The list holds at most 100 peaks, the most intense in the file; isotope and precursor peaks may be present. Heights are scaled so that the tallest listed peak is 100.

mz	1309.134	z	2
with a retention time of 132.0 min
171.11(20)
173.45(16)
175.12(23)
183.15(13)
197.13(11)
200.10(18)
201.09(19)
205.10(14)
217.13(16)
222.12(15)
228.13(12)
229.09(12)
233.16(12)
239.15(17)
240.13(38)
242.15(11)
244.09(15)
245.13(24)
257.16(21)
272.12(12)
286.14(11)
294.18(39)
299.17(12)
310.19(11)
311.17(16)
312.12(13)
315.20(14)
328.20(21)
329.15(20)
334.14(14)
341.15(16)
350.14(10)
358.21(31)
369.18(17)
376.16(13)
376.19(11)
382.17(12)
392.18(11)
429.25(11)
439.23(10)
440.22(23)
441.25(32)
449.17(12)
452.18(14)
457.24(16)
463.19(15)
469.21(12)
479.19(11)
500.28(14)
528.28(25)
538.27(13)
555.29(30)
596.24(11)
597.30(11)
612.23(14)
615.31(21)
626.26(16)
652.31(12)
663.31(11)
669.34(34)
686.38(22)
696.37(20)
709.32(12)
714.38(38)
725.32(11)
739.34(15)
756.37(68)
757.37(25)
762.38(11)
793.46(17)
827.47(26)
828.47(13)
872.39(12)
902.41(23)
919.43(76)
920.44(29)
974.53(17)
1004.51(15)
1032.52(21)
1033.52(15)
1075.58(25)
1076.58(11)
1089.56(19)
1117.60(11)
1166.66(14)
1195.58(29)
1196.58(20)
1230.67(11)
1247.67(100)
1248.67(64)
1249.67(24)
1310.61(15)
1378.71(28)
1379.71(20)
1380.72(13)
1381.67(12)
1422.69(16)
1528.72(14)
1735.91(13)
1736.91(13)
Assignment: KQAEASVLFDFADYIYSNNFFK, probability 99%
Share of listed intensity explained: 56%
Backbone bonds with an ion: 17 of 21
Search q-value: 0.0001
From protein: Major outer membrane protein (HMPREF0397_1003, D5RCR8)
Residues: 165-186
Protein's organism: Fusobacterium nucleatum
Precursor neutral mass: 2616.253 Da
Order not shown by the fragments: K1-Q2, F11-D13, F21-K22
Labelled peaks:
294.18 → y2
441.25 → y3
555.29 → y4
669.34 → y5
756.37 → y6
919.43 → y7
1032.52 → y8
1195.58 → y9
1528.72 → y12
257.16 → b2
328.20 → b3
457.24 → b4
528.28 → b5
615.31 → b6
714.38 → b7
827.47 → b8
974.53 → b9
1089.56 → b10
1422.69 → b13
538.27 → y4-NH3
652.31 → y5-NH3
739.34 → y6-NH3
902.41 → y7-NH3
239.15 → b2-H2O
240.13 → b2-NH3
310.19 → b3-H2O
311.17 → b3-NH3
439.23 → b4-H2O
440.22 → b4-NH3
597.30 → b6-H2O
696.37 → b7-H2O
429.25 → a4
500.28 → a5
686.38 → a7
200.10 → internal QA
201.09 → internal AE
229.09 → internal NN
272.12 → internal AEA
329.15 → internal QAE
334.14 → internal DFA
350.14 → internal ADY
376.16 → internal NNF
376.19 → internal LFD
392.18 → internal DYI
449.17 → internal DFAD
463.19 → internal SNNF
479.19 → internal YSNN
757.37 → y6 M+1
828.47 → b8 M+1
920.44 → y7 M+1
1033.52 → y8 M+1
1196.58 → y9 M+1

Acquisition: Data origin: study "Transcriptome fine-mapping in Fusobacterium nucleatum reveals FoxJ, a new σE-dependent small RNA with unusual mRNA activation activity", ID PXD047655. The biological source of the sample is Fusobacterium nucleatum subsp. nucleatum ATCC 23726. Conditions of this sample: strain: ATCC 23726; material: cells; genome: NZ_CP028109.1. Peptides were generated by digestion with trypsin. Setup: Orbitrap Fusion, HCD.